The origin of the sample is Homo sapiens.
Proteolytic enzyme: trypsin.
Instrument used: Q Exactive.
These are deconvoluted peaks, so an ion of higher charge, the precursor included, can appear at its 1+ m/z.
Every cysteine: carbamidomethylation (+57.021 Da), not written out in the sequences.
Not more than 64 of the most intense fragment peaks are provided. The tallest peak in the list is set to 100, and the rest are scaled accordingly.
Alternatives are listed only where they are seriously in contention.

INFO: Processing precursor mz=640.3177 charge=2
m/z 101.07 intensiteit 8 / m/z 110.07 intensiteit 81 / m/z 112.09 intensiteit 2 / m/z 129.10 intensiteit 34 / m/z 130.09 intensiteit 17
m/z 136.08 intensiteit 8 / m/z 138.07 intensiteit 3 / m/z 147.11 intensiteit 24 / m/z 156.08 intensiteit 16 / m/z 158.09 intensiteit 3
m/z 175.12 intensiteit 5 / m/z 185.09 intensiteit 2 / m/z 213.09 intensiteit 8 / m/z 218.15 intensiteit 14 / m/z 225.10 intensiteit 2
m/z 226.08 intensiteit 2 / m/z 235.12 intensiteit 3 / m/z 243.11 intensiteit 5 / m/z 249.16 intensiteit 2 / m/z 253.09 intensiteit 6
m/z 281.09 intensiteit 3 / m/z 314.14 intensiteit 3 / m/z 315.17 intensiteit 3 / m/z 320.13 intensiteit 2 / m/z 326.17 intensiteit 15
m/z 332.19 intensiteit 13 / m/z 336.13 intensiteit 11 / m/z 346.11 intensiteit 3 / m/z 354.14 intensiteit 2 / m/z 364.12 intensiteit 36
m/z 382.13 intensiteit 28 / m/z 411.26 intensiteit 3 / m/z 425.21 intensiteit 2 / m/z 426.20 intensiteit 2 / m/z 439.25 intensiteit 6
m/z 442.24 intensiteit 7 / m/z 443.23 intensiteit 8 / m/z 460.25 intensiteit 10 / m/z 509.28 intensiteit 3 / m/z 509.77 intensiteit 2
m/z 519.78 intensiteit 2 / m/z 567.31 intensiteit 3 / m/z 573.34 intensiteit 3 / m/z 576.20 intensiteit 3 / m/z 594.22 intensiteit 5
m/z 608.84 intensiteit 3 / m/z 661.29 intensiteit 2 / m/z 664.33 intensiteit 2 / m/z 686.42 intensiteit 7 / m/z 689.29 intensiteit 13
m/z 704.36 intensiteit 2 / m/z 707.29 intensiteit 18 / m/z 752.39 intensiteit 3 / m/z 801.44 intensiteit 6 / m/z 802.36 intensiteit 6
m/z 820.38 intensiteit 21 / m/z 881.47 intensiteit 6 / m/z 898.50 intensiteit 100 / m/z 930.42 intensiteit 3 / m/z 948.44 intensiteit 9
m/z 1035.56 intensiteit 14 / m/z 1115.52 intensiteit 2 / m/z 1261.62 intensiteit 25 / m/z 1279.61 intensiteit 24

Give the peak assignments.
  898.50 y8
  110.07 Imm-H
  364.12 b3-H2O
  129.10 y1-H2O
  382.13 b3
  147.11 y1
  820.38 b7
  707.29 b6
  130.09 y1-NH3
  326.17 internal-PDL
  218.15 y2
  1035.56 y9
  332.19 y3
  689.29 b6-H2O
  460.25 y4
  948.44 b8
  101.07 Imm-Q
  443.23 y4-NH3
  213.09 internal-PD
  442.24 y4-H2O
  686.42 y6
  881.47 y8-NH3
  253.09 internal-DH
  439.25 internal-PDLI
  801.44 y7
  594.22 b5
  243.11 internal-QN
  235.12 internal-HP
  509.28 y9-H2O^2+
  567.31 internal-PDLIQ
  576.20 b5-H2O
  573.34 y5
  315.17 y3-NH3
  930.42 b8-H2O
  314.14 internal-QNA
  509.77 y9-NH3^2+
  1115.52 b10-H2O
  354.14 a3
  225.10 internal-DH-CO
  185.09 internal-PD-CO

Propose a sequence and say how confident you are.
EDHPDLIQNAK 0.99

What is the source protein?
Nucleolar transcription factor 1 (UBTF, P17480), residues 181 to 191.

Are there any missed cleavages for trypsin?
Missed sites: 0.